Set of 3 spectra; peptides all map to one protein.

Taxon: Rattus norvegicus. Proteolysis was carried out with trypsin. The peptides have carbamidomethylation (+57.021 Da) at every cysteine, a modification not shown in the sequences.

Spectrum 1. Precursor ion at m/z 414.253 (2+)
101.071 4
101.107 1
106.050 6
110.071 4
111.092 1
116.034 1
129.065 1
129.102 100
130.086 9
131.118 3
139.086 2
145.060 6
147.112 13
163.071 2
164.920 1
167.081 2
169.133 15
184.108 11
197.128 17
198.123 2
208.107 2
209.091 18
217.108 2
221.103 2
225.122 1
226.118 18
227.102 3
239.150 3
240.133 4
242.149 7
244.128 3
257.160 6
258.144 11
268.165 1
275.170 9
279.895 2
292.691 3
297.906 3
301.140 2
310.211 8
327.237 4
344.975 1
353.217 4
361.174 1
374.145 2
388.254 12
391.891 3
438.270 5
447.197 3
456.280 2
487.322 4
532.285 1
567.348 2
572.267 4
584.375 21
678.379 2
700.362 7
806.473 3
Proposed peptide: DKPVLQK [near certain]
Assigned peaks: 147.112 y1 | 275.170 y2 | 388.254 y3 | 487.322 y4 | 584.375 y5 | 292.691 y5^2+ | 244.128 b2 | 129.102 y1-H2O | 130.086 y1-NH3 | 257.160 y2-H2O | 258.144 y2-NH3 | 567.348 y5-NH3 | 226.118 b2-H2O | 227.102 b2-NH3 | 268.165 b5-H2O^2+ | 310.211 internal-PVL | 438.270 internal-PVLQ | 101.071 imm Q | 101.107 imm K

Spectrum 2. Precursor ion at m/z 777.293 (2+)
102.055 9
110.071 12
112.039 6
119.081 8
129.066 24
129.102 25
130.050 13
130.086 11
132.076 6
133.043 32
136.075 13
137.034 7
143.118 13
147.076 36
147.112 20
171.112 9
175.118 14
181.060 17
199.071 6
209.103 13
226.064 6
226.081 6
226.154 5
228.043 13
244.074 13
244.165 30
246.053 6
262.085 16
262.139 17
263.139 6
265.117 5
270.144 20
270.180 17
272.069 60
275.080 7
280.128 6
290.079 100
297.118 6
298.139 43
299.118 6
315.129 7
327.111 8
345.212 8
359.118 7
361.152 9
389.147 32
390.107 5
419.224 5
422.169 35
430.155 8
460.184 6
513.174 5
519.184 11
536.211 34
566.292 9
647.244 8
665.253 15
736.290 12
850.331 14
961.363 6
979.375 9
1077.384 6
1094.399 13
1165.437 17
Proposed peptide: [Formyl]-TCVADENAENCDK [very likely]
Assigned peaks: 147.112 y1 | 262.139 y2 | 422.169 y3 | 536.211 y4 | 665.253 y5 | 736.290 y6 | 850.331 y7 | 979.375 y8 | 1094.399 y9 | 1165.437 y10 | 130.050 b1 | 290.079 b2 | 389.147 b3 | 460.184 b4 | 129.102 y1-H2O | 130.086 y1-NH3 | 519.184 y4-NH3 | 647.244 y5-H2O | 961.363 y8-H2O | 1077.384 y9-NH3 | 272.069 b2-H2O | 102.055 a1 | 262.085 a2 | 361.152 a3 | 143.118 internal-VA-CO | 171.112 internal-VA | 275.080 internal-NC | 297.118 internal-ENA-H2O | 315.129 internal-ENA | 359.118 internal-DEN | 390.107 internal-NCD | 430.155 internal-ADEN | 133.043 imm C(cam)

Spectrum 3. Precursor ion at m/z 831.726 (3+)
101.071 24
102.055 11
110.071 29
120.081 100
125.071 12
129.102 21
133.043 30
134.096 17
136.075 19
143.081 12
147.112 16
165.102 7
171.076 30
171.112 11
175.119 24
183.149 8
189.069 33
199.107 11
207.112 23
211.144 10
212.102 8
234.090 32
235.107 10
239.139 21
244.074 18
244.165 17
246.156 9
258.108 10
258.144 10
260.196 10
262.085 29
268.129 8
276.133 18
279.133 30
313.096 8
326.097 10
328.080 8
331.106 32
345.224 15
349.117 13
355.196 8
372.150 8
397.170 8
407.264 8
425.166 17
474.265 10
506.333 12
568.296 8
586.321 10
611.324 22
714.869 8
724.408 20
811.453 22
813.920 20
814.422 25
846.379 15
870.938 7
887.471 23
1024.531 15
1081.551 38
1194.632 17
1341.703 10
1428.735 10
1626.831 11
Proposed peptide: CTSFQENPTSFLGHYLHEVAR [near certain]
Assigned peaks: 175.119 y1 | 246.156 y2 | 345.224 y3 | 474.265 y4 | 611.324 y5 | 724.408 y6 | 887.471 y7 | 1024.531 y8 | 1081.551 y9 | 1194.632 y10 | 1341.703 y11 | 1428.735 y12 | 714.869 y12^2+ | 1626.831 y14 | 813.920 y14^2+ | 870.938 y15^2+ | 262.085 b2 | 349.117 b3 | 244.074 b2-H2O | 331.106 b3-H2O | 133.043 a1 | 234.090 a2 | 171.112 internal-LG | 199.107 internal-PT | 207.112 internal-SF-CO | 212.102 internal-NP | 235.107 internal-SF | 258.108 internal-QE | 276.133 internal-FQ | 372.150 internal-QEN | 101.071 imm Q | 102.055 imm E | 110.071 imm H | 120.081 imm F | 136.075 imm Y | 814.422 y14^2+ iso1

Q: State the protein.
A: Albumin (Alb, P02770).

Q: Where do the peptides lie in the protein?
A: TCVADENAENCDK (76-88), CTSFQENPTSFLGHYLHEVAR (148-168), DKPVLQK (304-310).

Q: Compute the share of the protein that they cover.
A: Coverage 7% (41/608 residues).